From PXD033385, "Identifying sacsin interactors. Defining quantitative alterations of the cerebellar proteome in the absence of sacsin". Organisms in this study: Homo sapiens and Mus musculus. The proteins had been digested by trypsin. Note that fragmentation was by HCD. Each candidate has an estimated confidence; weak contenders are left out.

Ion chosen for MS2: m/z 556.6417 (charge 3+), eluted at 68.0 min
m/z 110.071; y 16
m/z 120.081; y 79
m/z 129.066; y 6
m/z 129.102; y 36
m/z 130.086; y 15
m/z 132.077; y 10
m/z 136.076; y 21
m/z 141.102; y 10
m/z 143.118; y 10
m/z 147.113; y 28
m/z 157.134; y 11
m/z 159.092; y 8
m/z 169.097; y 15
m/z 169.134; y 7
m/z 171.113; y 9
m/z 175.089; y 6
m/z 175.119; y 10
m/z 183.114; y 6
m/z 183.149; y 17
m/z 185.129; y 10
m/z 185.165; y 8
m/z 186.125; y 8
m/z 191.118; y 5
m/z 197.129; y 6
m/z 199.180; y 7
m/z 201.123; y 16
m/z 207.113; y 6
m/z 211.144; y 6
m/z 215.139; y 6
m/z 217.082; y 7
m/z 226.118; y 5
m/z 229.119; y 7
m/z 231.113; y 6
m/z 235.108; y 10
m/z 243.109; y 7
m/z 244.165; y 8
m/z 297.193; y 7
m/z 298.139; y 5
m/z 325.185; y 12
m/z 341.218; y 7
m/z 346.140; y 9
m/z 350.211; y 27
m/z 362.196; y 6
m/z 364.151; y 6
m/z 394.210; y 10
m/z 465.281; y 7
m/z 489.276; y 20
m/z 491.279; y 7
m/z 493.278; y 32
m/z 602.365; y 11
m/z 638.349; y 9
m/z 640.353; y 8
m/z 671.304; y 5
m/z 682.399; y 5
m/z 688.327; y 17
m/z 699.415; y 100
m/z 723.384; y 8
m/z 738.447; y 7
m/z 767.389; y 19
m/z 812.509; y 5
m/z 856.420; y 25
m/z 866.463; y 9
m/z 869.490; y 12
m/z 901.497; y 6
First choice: PAPAGVFTDIPISNIR (99%)
Mods: none; Monoisotopic mass: 1666.9043 Da; Precursor mass error: -0.6 ppm; Intensity explained: 55%; Bond coverage: 9 of 15; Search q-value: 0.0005; Protein: Dihydrolipoyllysine-residue acetyltransferase component of pyruvate dehydrogenase complex, mitochondrial (Dlat, Q8BMF4); Protein positions: 409-424; Organism: Mus musculus; Observed mass: 1666.903 Da
Labelled peaks: 175.119 -> y1 | 489.276 -> y4 | 602.365 -> y5 | 699.415 -> y6 | 350.211 -> y6(2+) | 812.509 -> y7 | 169.097 -> b2 | 394.210 -> b5 | 493.278 -> b6 | 640.353 -> b7 | 856.420 -> b9 | 723.384 -> b8-H2O | 141.102 -> a2 | 465.281 -> a6 | 129.066 -> internal AG | 183.114 -> internal IS-H2O | 183.149 -> internal IP-CO | 201.123 -> internal IS | 211.144 -> internal IP | 217.082 -> internal TD | 226.118 -> internal PAG | 229.119 -> internal DI | 325.185 -> internal PAGV | 346.140 -> internal FTD-H2O | 364.151 -> internal FTD | 120.081 -> imm F